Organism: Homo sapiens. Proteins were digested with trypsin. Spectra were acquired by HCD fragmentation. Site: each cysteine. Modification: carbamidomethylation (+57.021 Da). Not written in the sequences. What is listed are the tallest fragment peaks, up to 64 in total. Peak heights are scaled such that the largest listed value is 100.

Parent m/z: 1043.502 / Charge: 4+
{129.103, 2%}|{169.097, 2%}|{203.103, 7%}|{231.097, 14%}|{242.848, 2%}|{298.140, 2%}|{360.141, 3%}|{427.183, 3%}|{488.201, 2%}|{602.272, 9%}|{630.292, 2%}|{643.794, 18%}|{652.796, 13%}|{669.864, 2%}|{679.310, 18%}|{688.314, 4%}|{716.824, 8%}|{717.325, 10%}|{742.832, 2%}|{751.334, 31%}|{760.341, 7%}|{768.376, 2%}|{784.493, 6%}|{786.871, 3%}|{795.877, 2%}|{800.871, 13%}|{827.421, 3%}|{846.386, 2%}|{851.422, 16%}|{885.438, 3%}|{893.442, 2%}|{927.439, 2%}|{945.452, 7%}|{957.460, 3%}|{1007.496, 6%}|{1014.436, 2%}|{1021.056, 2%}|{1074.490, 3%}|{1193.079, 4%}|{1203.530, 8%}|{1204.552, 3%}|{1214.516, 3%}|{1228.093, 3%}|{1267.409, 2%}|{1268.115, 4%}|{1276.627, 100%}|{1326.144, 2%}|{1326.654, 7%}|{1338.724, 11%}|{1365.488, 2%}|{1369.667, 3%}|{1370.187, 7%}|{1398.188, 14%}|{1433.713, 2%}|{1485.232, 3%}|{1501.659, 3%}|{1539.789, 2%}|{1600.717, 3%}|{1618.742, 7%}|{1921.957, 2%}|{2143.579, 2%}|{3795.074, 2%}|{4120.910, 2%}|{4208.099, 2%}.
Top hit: TEEQKTEVEETAGSVPAEELVEMDAEPQEAEPAKELVK as its M+1 isotope 90%
Chemical formula: C176H285N43O71S | Calculated monoisotopic mass: 4168.9733 Da | Backbone bonds with an ion: 17 of 37 | Source protein: A-kinase anchor protein 12 (AKAP12, Q02952) | Species: Homo sapiens | Measured neutral mass: 4169.979 Da (M+1 peak)
Peak labels: y1-H2O+ 129.103; internal PA 169.097; a2+ 203.103; b2+ 231.097; internal PAE 298.140; b3+ 360.141; internal PAEE 427.183; b4+ 488.201; b10++ 602.272; b11-H2O++ 643.794; b11++ 652.796; y12++ 669.864; b12-H2O++ 679.310; b12++ 688.314; b13++ 716.824; b13++ isotope 717.325; b14-H2O++ 751.334; b14++ 760.341; y7+ 784.493; b15-H2O++ 800.871; y15++ 827.421; b7+ 846.386; y23+++ 851.422; b8-H2O+ 927.439; b8+ 945.452; y17++ 957.460; b19-NH3++ 1014.436; b9+ 1074.490; b10+ 1203.530; y22++ 1228.093; y23-NH3++ 1268.115; y23++ 1276.627; y24++ 1326.144; y24++ isotope 1326.654; y12+ 1338.724; y25++ 1369.667; y26++ 1398.188; y27++ 1433.713; b14-H2O+ 1501.659; b15-H2O+ 1600.717; b15+ 1618.742